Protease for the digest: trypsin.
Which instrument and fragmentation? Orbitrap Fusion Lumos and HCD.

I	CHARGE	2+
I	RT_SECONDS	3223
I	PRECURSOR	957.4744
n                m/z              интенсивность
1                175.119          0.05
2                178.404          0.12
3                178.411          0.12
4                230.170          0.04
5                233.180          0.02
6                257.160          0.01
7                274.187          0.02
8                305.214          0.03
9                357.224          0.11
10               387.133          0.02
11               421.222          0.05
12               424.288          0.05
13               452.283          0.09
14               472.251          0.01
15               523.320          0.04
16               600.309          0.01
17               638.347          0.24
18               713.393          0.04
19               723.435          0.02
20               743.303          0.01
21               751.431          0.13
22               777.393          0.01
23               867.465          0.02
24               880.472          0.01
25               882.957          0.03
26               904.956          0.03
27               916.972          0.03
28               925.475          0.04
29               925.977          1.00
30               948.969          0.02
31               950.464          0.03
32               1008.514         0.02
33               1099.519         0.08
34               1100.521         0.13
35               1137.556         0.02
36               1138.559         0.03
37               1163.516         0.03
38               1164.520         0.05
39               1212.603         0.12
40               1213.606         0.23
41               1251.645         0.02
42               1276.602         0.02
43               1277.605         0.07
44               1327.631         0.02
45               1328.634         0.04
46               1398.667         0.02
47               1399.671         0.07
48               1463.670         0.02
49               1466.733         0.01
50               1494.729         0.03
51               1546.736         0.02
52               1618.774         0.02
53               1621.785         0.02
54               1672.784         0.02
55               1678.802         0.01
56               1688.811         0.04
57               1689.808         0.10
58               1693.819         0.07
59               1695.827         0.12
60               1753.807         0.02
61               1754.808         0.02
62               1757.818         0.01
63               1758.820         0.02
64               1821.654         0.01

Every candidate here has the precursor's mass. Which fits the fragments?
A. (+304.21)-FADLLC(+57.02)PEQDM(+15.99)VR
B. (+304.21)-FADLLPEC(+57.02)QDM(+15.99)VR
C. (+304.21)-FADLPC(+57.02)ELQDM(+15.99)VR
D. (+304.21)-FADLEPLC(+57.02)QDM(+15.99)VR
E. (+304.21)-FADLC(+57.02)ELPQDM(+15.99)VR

The answer is (+304.21)-FADLPC(+57.02)ELQDM(+15.99)VR, option C.

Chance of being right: 99%
Peak identities: 175.119: y1, 274.187: y2, 421.222: y3, 777.393: y6, 1163.516: y9, 1276.602: y10, 452.283: b1, 523.320: b2, 638.347: b3, 751.431: b4, 1008.514: b6, 1137.556: b7, 257.160: y2-NH3, 357.224: y3-CH4SO, 472.251: y4-CH4SO, 600.309: y5-CH4SO, 713.393: y6-CH4SO, 1099.519: y9-CH4SO, 1212.603: y10-CH4SO, 1327.631: y11-CH4SO, 1398.667: y12-CH4SO, 424.288: a1, 723.435: a4, 925.475: parent-CH4SO^2+, 948.969: parent-NH3^2+, 387.133: int(PC(+57.02)E), 743.303: int(PC(+57.02)ELQD), 305.214: cleaved tag, 1138.559: b7 isotope